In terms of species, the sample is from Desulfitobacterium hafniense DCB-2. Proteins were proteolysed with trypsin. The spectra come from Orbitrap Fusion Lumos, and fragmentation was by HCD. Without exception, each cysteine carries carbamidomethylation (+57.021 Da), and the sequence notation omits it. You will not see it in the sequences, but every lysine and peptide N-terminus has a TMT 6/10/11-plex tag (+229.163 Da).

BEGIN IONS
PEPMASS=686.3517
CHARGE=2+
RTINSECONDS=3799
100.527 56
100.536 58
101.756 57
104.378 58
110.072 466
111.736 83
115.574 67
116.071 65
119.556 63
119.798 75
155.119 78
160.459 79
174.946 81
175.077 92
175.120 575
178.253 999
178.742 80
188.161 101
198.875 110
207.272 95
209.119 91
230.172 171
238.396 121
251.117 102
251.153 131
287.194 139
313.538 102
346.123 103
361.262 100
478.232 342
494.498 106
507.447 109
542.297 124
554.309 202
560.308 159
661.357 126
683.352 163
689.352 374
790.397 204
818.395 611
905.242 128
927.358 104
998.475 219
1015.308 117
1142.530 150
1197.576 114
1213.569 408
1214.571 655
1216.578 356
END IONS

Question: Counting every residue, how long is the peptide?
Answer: Residue count: 9.

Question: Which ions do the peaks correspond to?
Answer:
m/z 110.072: immonium H
m/z 175.120: y(1)
m/z 230.172: tag ion
m/z 287.194: b(1)
m/z 478.232: b(6)++
m/z 542.297: b(3)-H2O
m/z 554.309: y(4)
m/z 560.308: b(3)
m/z 661.357: a(4)
m/z 683.352: y(5)
m/z 689.352: b(4)
m/z 790.397: a(5)
m/z 818.395: b(5)
m/z 998.475: y(7)
m/z 1197.576: b(8)

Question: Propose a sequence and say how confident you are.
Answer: GSWEEHLER [99%]

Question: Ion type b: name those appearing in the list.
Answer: b1, b3, b4, b5, b6 and b8.

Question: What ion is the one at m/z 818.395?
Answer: m/z: 818.395 | Ion: b(5) | Description: the first 5 residues (GSWEE), charge 1+